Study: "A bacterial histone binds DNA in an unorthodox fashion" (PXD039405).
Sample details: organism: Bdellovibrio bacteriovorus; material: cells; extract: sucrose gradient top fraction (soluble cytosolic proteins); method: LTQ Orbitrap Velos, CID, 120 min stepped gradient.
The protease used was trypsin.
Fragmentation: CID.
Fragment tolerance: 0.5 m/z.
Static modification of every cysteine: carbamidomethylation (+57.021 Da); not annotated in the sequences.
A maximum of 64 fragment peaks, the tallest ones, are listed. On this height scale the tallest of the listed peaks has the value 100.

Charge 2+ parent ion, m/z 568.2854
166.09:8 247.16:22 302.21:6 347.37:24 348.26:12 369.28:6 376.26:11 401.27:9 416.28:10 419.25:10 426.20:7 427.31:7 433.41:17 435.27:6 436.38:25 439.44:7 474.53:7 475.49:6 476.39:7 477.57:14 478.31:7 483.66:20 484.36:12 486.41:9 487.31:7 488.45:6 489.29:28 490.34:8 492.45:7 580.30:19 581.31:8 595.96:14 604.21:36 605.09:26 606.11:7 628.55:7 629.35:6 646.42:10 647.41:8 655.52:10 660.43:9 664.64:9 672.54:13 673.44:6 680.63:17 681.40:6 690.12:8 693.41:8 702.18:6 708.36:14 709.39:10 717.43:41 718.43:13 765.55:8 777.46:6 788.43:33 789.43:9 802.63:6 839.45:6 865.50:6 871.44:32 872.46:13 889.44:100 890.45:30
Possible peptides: {"VM(ox)TALDINDK": "secure"}
Mods: oxidation on M2
Intensity explained: 40%
Residues whose order the peaks leave open: V1-M2, N8-K10
Peak assignments:
m/z 376.26: y3
m/z 489.29: y4
m/z 604.21: y5
m/z 717.43: y6
m/z 788.43: y7
m/z 889.44: y8
m/z 247.16: b2
m/z 419.25: b4
m/z 401.27: b4-H2O
m/z 490.34: y4 isotope
m/z 718.43: y6 isotope
m/z 789.43: y7 isotope
m/z 890.45: y8 isotope